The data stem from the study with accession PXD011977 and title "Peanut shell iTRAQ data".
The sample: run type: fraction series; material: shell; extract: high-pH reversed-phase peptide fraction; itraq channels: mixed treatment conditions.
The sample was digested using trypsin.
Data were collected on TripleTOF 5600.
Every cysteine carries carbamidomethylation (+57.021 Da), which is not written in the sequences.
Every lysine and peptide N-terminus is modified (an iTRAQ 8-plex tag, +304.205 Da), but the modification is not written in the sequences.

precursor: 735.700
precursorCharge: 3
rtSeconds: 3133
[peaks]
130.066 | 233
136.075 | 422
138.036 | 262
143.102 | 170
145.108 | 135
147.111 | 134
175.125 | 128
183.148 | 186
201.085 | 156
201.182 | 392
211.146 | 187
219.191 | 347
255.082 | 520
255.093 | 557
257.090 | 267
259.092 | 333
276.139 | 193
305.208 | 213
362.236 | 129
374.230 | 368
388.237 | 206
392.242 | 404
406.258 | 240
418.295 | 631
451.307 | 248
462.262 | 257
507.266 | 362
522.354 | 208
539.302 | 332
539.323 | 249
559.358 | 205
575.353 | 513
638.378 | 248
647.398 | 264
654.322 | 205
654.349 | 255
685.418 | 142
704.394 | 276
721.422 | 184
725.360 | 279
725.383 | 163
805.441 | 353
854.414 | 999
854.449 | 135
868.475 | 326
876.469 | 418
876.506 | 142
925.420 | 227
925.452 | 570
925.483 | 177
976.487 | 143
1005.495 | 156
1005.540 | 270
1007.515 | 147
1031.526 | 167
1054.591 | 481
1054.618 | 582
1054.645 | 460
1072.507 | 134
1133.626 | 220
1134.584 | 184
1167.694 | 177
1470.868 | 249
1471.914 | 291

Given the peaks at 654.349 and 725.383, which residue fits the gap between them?
For a gap of 71.034, the match is alanine (A), with residue mass 71.037.

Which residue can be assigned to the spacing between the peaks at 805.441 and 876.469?
A gap of 71.028 fits alanine (A), residue mass 71.037.

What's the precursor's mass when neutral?
2204.078 Da, from (m/z − 1.00728) × 3.

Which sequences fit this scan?
SDFAEAFQEATEISSLR
Assignment confidence: 0.99

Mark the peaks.
b1 = 392.242, y4 = 462.262, b2 = 507.266, y5 = 575.353, b3 = 654.349, y6 = 704.394, b4 = 725.383, y7 = 805.441, b5 = 854.414, y8 = 876.469, b6 = 925.452, y9 = 1005.540, b7 = 1072.507

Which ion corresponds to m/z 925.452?
What appears at m/z 925.452 is b6, namely the first 6 residues (SDFAEA), charge 1+.